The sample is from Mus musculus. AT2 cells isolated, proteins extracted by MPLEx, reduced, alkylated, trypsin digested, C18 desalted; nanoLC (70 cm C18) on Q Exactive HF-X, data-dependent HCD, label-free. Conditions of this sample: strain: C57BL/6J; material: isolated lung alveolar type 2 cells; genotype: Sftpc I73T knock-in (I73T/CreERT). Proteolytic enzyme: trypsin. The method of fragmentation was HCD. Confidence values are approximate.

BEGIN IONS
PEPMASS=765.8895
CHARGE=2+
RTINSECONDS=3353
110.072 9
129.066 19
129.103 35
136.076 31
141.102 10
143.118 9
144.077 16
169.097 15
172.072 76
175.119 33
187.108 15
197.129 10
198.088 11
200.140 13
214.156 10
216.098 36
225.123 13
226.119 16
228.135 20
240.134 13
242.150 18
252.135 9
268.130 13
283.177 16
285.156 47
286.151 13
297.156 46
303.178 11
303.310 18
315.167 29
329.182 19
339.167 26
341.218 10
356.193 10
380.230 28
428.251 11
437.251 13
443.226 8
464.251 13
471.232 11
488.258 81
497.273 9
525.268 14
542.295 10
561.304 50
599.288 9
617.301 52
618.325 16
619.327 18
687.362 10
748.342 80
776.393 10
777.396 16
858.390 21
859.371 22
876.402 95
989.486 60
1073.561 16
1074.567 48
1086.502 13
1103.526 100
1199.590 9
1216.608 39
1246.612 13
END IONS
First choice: VSQLNLQMEGQQR, probability 99%
Mods: none
Monoisotopic mass: 1529.7620 Da
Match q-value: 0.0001
Protein: Leucine-rich repeat-containing protein 45 (Lrrc45, Q8CIM1)
Protein's organism: Mus musculus
Residues the ladder does not order: V1-S2, G10-Q11
Interpreted peaks: {"b2-18": 169.097, "y1": 175.119, "b2": 187.108, "int(SQ-18)": 198.088, "int(LN-28)": 200.140, "int(QL-28)": 214.156, "int(SQ)": 216.098, "int(LN)": 228.135, "int(QL)": 242.150, "y2-17": 286.151, "b3-18": 297.156, "y2": 303.178, "b3": 315.167, "int(SQL)": 329.182, "int(LNL)": 341.218, "int(QLN)": 356.193, "b4": 428.251, "int(SQLN)": 443.226, "y4-17": 471.232, "y4": 488.258, "b5-17": 525.268, "b5": 542.295, "y5-18": 599.288, "y5": 617.301, "y6": 748.342, "y7-18": 858.390, "y7-17": 859.371, "y7": 876.402, "y8": 989.486, "y9-17": 1086.502, "y9": 1103.526, "y10-17": 1199.590, "y10": 1216.608}